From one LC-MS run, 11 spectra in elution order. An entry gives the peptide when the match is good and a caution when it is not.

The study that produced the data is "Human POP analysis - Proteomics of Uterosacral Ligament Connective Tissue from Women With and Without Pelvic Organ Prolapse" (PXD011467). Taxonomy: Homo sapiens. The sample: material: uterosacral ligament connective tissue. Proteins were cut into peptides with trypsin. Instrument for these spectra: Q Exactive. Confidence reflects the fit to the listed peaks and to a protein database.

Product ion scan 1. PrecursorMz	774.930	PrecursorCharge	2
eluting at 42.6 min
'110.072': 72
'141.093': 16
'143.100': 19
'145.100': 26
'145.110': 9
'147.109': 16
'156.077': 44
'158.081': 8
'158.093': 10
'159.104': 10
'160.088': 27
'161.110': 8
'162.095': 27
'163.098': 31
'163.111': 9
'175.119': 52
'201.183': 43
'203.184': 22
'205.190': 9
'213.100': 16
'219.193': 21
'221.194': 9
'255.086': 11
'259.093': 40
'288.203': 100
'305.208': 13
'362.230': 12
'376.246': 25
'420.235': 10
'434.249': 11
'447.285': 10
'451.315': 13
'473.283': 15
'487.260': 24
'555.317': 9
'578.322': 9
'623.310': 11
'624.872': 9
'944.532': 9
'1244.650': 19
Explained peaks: 175.119 [y1], 473.283 [y4], 376.246 [b1], 447.285 [b2], 578.322 [b3], 158.093 [y1-NH3], 944.532 [b7-NH3]
Best match: (itraq8)-AAMLAAQDVAQR
Probability correct: 0.55
Neutral mass: 1547.845 Da

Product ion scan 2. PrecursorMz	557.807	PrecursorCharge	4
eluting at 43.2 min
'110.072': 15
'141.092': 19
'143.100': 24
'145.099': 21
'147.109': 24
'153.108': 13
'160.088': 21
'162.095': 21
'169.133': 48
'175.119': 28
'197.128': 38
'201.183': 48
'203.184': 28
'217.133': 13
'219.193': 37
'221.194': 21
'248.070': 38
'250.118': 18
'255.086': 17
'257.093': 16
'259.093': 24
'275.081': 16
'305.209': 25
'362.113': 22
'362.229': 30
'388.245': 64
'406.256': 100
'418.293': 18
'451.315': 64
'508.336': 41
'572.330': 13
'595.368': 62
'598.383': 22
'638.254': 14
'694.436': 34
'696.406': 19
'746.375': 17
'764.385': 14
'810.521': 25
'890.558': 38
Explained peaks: 451.315 [y1], 508.336 [y2], 595.368 [y3], 694.436 [y4], 890.558 [y6], 406.256 [b1], 764.385 [b4], 746.375 [b4-H2O], 362.113 [int(SC(cam)N)], 305.209 [tag ion]
Best match: (itraq8)-TPC(cam)TVSC(cam)NIPVVSGK(itraq8) with an M+1 precursor
Probability correct: 0.98
Bond coverage: 7 of 14
From protein: Fibrinogen beta chain (FGB, P02675)
Neutral mass: 2227.199 Da (M+1 peak)

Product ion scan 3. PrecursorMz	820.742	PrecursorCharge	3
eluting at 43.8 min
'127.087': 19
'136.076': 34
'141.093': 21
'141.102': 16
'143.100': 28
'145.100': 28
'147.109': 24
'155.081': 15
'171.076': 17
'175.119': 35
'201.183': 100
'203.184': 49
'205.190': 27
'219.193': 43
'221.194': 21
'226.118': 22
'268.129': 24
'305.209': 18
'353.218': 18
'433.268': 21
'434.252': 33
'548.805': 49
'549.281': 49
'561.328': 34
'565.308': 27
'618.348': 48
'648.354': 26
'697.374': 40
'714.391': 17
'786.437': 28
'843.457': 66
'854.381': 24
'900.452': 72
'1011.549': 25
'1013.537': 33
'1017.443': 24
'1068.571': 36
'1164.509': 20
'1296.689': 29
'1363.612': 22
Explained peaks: 175.119 [y1], 565.308 [y4], 854.381 [y6], 1017.443 [y7], 1164.509 [y8], 1363.612 [y10], 434.252 [b1], 549.281 [b2], 548.805 [b4²⁺], 648.354 [b6²⁺], 136.076 [imm. Y]
Best match: (itraq8)-EDK(itraq8)DAQFYC(cam)ELNYR with an M+1 precursor
Probability correct: 0.99
Bond coverage: 8 of 13
From protein: Cell surface glycoprotein MUC18 (MCAM, P43121)
Neutral mass: 2459.204 Da (M+1 peak)

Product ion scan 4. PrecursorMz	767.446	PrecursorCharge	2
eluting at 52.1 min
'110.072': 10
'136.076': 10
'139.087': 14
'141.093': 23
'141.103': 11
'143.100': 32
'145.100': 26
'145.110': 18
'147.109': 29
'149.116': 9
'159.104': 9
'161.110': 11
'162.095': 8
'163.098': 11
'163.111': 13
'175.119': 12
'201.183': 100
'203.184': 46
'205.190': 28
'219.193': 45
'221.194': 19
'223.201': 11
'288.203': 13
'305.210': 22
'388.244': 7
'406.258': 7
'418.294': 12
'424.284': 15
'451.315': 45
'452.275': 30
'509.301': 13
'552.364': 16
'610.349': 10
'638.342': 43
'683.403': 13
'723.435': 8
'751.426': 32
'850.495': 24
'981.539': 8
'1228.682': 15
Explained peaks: 451.315 [y1], 552.364 [y2], 683.403 [y3], 452.275 [b1], 509.301 [b2], 638.342 [b3], 751.426 [b4], 850.495 [b5], 981.539 [b6], 424.284 [a1], 610.349 [a3], 723.435 [a4], 305.210 [tag ion]
Best match: (itraq8)-FGELVMTK(itraq8) with an M+1 precursor
Probability correct: 0.99
Bond coverage: 7 of 7
From protein: Trifunctional enzyme subunit alpha, mitochondrial (HADHA, P40939)
Neutral mass: 1532.877 Da (M+1 peak)

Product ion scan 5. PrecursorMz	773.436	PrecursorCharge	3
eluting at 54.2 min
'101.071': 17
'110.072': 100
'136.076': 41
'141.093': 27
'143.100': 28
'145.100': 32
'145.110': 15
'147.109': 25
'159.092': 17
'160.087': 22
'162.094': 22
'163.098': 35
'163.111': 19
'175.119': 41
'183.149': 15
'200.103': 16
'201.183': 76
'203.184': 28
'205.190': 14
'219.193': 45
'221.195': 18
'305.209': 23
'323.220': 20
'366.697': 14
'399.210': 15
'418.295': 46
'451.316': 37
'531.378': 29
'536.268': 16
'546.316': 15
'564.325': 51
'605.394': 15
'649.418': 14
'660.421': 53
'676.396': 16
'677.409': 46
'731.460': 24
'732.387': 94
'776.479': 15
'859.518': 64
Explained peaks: 175.119 [y1], 399.210 [y3], 536.268 [y4], 732.387 [y6], 366.697 [y6²⁺], 418.295 [b1], 531.378 [b2], 660.421 [b3], 731.460 [b4], 859.518 [b5], 101.071 [imm. Q], 110.072 [imm. H]
Best match: (itraq8)-LLEAQIATGGVIDPVHSHR with an M+1 precursor
Probability correct: 0.99
Bond coverage: 9 of 18
Neutral mass: 2317.286 Da (M+1 peak)

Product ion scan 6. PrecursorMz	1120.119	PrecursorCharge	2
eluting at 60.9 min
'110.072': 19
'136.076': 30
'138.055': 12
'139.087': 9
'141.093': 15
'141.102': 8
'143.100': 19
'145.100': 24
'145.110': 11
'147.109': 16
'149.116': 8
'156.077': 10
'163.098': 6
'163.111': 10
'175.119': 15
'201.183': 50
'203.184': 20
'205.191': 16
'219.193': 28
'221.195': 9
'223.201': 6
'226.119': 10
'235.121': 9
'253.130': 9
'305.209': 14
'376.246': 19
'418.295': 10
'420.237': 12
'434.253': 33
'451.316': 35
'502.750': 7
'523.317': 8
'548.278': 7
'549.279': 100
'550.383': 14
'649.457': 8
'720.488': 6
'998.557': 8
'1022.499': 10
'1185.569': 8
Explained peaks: 451.316 [y1], 550.383 [y2], 649.457 [y3], 720.488 [y4], 434.253 [b1], 549.279 [b2], 1022.499 [b6], 1185.569 [b7], 136.076 [imm. Y], 305.209 [tag ion]
Best match: (itraq8)-EDPQTFYYAVAVVK(itraq8) with an M+1 precursor
Probability correct: 0.99
Bond coverage: 8 of 13
From protein: Serotransferrin (TF, P02787)
Neutral mass: 2238.223 Da (M+1 peak)

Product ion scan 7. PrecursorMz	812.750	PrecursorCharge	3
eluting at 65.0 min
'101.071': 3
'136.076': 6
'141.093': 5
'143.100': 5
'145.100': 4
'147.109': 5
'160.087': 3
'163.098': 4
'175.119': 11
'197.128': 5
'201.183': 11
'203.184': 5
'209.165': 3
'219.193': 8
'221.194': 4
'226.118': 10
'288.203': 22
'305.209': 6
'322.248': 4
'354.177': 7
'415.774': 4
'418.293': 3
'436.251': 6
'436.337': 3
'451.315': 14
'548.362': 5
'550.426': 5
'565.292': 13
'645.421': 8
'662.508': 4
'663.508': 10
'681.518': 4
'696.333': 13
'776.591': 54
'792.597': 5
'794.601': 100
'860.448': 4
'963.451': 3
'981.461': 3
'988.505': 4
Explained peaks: 175.119 [y1], 288.203 [y2], 860.448 [y7], 988.505 [y8], 436.251 [b1], 565.292 [b2], 696.333 [b3], 981.461 [b6], 963.451 [b6-H2O], 101.071 [imm. Q], 305.209 [tag ion]
Best match: (itraq8)-MEMPSTPQQLQNLTEDIR with an M+1 precursor
Probability correct: 0.90
Bond coverage: 8 of 17
From protein: Laminin subunit beta-1 (LAMB1, P07942)
Neutral mass: 2435.228 Da (M+1 peak)

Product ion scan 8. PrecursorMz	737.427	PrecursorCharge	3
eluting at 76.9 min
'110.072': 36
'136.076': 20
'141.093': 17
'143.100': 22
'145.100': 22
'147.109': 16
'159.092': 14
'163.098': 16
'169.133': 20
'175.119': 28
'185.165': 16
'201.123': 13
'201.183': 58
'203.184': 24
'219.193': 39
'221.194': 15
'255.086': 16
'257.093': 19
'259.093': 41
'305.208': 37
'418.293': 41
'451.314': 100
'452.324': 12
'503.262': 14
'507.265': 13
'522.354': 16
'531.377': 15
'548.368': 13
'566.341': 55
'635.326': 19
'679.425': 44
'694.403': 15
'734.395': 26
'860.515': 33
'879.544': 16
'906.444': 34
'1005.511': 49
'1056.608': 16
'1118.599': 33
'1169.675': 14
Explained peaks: 451.314 [y1], 522.354 [y2], 694.403 [y4], 418.293 [b1], 531.377 [b2], 860.515 [b5]
Best match: (itraq8)-LLQSNPVLEAFGN(deam)AK(itraq8)
Probability correct: 0.40
Other possibilities: (itraq8)-LLHDSGLNVVVLEARDR 0.20
More than one sequence is compatible with the scan.
Neutral mass: 2209.259 Da

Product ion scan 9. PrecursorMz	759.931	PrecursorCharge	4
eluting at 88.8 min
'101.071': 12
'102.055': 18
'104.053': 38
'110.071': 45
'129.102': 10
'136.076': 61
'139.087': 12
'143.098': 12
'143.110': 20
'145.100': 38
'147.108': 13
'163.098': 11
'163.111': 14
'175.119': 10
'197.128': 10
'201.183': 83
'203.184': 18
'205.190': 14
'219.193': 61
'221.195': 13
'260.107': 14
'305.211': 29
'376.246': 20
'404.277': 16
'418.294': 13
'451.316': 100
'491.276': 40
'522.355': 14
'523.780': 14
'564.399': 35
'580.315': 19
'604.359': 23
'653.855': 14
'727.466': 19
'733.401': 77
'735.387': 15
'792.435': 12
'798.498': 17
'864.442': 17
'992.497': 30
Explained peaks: 451.316 [y1], 564.399 [y2], 727.466 [y3], 798.498 [y4], 376.246 [b1], 491.276 [b2], 604.359 [b3], 733.401 [b4], 864.442 [b5], 992.497 [b6], 260.107 [int(MQ)], 101.071 [imm. Q], 102.055 [imm. E], 104.053 [imm. M], 136.076 [imm. Y], 305.211 [tag ion]
Best match: (itraq8)-ADLEMQIESLK(itraq8)EELAYLK(itraq8) with an M+1 precursor
Probability correct: 0.99
Bond coverage: 10 of 17
From protein: Keratin, type I cytoskeletal 14 (KRT14, P02533)
Neutral mass: 3035.695 Da (M+1 peak)

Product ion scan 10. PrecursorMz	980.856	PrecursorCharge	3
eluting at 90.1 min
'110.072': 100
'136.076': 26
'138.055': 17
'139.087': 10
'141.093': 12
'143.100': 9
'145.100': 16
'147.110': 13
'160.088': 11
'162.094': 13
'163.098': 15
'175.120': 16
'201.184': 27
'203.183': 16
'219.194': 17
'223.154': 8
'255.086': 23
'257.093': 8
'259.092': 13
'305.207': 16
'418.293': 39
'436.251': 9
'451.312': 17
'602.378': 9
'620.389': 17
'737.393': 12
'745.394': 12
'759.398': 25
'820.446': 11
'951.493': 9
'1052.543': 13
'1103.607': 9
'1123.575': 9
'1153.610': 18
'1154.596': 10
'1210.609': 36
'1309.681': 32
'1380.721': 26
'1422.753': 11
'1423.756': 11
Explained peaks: 175.120 [y1], 820.446 [y8], 951.493 [y9], 1052.543 [y10], 1123.575 [y11], 1210.609 [y12], 1309.681 [y13], 1422.753 [y14], 418.293 [b1], 620.389 [b3], 1153.610 [b8], 1380.721 [b10], 759.398 [b11²⁺], 602.378 [b3-H2O], 110.072 [imm. H], 136.076 [imm. Y], 1423.756 [y14 M+1]
Best match: (itraq8)-LTTPTYGDLNHLVSATMSGVTTSLR with an M+1 precursor
Probability correct: 0.99
Bond coverage: 12 of 24
From protein: Tubulin beta-6 chain (TUBB6, Q9BUF5)
Neutral mass: 2939.546 Da (M+1 peak)

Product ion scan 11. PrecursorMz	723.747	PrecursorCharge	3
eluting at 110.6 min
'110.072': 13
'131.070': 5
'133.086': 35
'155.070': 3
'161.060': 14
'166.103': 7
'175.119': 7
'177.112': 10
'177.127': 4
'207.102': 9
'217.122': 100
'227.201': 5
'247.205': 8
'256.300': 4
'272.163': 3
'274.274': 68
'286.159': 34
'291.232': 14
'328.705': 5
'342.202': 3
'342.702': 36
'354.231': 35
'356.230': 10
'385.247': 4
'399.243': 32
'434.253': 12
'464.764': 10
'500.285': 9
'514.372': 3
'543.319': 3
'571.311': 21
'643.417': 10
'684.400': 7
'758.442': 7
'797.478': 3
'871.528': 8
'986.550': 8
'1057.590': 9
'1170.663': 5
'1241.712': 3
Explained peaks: 175.119 [y1], 514.372 [y4], 643.417 [y5], 758.442 [y6], 871.528 [y7], 986.550 [y8], 1057.590 [y9], 1170.663 [y10], 1241.712 [y11], 434.253 [b1], 571.311 [b2], 286.159 [b2²⁺], 684.400 [b3], 342.702 [b3²⁺], 797.478 [b4], 399.243 [b4²⁺], 464.764 [b5²⁺], 500.285 [b6²⁺], 543.319 [a2], 110.072 [imm. H]
Best match: (itraq8)-EHLLMALADLDELLIR
Probability correct: 0.99
Bond coverage: 13 of 15
From protein: Basement membrane-specific heparan sulfate proteoglycan core protein (HSPG2, P98160)
Neutral mass: 2168.219 Da